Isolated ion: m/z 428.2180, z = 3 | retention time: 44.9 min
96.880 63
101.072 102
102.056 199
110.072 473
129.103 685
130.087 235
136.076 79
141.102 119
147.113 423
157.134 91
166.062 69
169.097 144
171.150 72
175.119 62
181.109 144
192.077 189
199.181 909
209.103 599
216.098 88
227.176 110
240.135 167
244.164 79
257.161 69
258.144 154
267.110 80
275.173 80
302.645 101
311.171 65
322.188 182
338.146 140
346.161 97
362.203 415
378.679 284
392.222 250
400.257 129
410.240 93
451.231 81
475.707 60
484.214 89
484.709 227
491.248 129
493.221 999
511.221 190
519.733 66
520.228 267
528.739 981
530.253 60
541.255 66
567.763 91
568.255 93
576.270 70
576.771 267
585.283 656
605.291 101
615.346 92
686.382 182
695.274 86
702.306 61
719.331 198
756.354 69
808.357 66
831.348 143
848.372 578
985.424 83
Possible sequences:
  LLAHENNESQK 99%
Molecular formula: C53H87N17O20
Error: +0.7 ppm
Backbone bonds with an ion: 10 of 10
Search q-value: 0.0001
Protein match: Sister chromatid cohesion protein PDS5 (PDS5, Q04264)
Residues whose order the peaks leave open: none
Peak labels: 101.072 Imm-Q; 102.056 Imm-E; 110.072 Imm-H; 129.103 y1-H2O; 130.087 y1-NH3; 147.113 y1; 181.109 int. AH-CO; 199.181 a2; 209.103 int. AH; 216.098 int. SQ; 227.176 b2; 257.161 y2-H2O; 258.144 y2-NH3; 267.110 int. HE; 275.173 y2; 322.188 int. LAH; 338.146 int. AHE; 362.203 y3; 451.231 int. LAHE; 484.214 y8-H2O++; 484.709 y8-NH3++; 491.248 y4; 493.221 y8++; 519.733 y9-H2O++; 520.228 y9-NH3++; 528.739 y9++; 576.270 y10-H2O++; 576.771 y10-NH3++; 585.283 y10++; 605.291 y5; 702.306 y6-NH3; 719.331 y6; 831.348 y7-NH3; 848.372 y7; 985.424 y8

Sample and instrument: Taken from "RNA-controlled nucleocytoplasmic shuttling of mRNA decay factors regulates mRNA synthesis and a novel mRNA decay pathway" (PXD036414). The sample was sourced from Saccharomyces cerevisiae. Sample conditions: treatment: anti-FLAG pull-down (bait Xrn1-FLAG); extract: SDS-PAGE in-gel tryptic digest. Protein digestion was performed with trypsin. Spectra from Q Exactive, fragmentation method HCD.